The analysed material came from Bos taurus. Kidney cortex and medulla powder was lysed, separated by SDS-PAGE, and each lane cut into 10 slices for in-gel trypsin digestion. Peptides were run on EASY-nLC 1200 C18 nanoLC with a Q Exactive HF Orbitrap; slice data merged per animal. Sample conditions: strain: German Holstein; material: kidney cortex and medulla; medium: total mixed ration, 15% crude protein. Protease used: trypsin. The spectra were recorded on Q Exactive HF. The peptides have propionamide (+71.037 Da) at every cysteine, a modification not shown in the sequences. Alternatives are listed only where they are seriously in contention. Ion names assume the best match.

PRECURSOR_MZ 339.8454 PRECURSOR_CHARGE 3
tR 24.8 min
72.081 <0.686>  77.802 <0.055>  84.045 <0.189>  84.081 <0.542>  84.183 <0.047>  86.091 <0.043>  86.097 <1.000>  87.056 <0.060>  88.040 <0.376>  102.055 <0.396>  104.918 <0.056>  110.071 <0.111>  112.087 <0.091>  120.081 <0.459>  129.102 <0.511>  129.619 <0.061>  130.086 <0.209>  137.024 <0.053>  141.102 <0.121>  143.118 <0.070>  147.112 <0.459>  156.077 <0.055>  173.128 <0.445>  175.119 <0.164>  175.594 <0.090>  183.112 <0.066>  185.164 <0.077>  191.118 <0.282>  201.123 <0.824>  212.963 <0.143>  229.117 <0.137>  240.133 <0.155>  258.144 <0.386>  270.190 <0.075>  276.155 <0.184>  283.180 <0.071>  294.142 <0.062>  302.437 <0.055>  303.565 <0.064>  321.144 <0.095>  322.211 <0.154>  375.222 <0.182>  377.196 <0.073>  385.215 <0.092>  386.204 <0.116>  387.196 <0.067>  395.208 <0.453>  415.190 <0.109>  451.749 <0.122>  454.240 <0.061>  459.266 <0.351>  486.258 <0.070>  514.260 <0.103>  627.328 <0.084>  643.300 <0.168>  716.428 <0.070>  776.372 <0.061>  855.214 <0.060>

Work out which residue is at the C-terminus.
The residue is lysine (K).

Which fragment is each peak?
- 147.112: y(1) +K
- 276.155: y(2) +E
- 375.222: y(3) +V
- 395.208: y(6) 2+ +REE
- 451.749: y(7) 2+ +L
- 229.117: b(2) +DL
- 385.215: b(3) +R
- 514.260: b(4) +E
- 643.300: b(5) +E
- 129.102: y(1)-H2O
- 130.086: y(1)-NH3
- 258.144: y(2)-H2O
- 486.258: y(4)-H2O
- 386.204: y(6)-H2O 2+
- 88.040: a(1)
- 201.123: a(2)
- 270.190: int(LR)
- 415.190: int(REE)
- 72.081: V immonium
- 84.045: E-H2O immonium
- 84.081: K-NH3 immonium
- 86.097: L/I immonium
- 102.055: E immonium
- 112.087: R-NH3 immonium

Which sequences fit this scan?
DLREEVEK (0.99)